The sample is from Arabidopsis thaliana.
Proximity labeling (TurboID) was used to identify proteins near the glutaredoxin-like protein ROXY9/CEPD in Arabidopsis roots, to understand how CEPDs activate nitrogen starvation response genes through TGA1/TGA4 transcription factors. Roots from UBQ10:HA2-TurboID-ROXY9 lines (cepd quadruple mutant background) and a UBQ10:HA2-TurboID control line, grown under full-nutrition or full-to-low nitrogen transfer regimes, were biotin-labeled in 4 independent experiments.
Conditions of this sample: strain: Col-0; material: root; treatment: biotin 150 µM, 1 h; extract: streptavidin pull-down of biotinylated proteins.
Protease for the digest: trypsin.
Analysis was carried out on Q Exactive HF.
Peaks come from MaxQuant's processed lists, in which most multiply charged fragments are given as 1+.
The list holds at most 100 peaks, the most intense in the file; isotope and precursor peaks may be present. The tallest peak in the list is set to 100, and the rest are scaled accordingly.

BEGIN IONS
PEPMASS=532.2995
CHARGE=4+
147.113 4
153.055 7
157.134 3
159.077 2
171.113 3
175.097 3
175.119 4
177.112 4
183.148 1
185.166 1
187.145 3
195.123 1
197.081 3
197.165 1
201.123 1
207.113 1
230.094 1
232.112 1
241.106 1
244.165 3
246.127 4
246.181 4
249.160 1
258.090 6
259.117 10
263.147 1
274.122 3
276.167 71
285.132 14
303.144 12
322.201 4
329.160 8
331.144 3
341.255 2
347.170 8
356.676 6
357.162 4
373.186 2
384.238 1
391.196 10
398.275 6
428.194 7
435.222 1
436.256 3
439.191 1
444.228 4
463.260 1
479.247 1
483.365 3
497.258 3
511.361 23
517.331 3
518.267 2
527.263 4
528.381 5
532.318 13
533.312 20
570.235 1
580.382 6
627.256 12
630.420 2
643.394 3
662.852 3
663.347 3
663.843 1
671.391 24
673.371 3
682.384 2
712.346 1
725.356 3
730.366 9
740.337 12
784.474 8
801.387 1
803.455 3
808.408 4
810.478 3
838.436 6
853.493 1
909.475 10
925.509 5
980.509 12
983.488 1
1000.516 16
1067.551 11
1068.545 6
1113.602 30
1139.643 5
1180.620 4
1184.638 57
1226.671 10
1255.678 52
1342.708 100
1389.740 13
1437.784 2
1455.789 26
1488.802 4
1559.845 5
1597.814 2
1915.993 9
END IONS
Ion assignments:
1342.71	y12
276.17	y2
1184.64	y10
1255.68	y11
1113.60	y9
1455.79	y13
671.39	b6
511.36	b5
1000.52	y8
391.20	y3
730.37	y6
784.47	b7
398.28	b4
925.51	b9-NH3
246.13	int. LC(+57.02)-CO
444.23	int. LGLC(+57.02)
175.12	y1
808.41	y14^2
643.39	a6
662.85	y12-H2O^2
331.14	int. GLC(+57.02)
436.26	b8^2
663.35	y12-H2O^2 M+1
274.12	int. LC(+57.02)
171.11	int. LG
483.37	a5
1437.78	y13-H2O
1597.81	y14-H2O
159.08	int. SA
373.19	y3-H2O
341.26	b3
384.24	int. LNR
663.84	y12-H2O^2 M+2
435.22	y7-NH3^2
853.49	b8-H2O
983.49	y8-NH3
463.26	b9-NH3^2
201.12	int. LS
Sequence: KVLGLC(+57.02)LSAALNRPLEDTR
Match confidence: 0.99
Monoisotopic mass: 2125.1678 Da; Precursor mass error: +0.5 ppm; Backbone bonds with an ion: 13 of 18; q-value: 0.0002; Observed mass: 2125.169 Da